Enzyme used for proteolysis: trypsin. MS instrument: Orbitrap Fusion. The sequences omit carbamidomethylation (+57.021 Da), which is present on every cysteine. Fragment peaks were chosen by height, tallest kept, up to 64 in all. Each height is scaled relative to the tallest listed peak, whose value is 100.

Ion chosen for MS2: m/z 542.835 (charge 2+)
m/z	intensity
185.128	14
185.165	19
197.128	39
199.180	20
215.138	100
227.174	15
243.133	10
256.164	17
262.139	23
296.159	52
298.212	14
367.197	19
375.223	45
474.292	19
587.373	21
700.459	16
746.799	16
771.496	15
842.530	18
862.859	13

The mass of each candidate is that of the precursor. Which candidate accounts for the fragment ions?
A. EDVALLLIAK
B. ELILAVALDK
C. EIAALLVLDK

C, that is, EIAALLVLDK.

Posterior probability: 99%
Identified fragments:
185.128 internal IA
199.180 internal LL-CO
215.138 a2
227.174 internal LL
243.133 b2
256.164 internal IAA
262.139 y2
296.159 b3-H2O
298.212 internal ALL
367.197 b4-H2O
375.223 y3
474.292 y4
587.373 y5
700.459 y6
771.496 y7
842.530 y8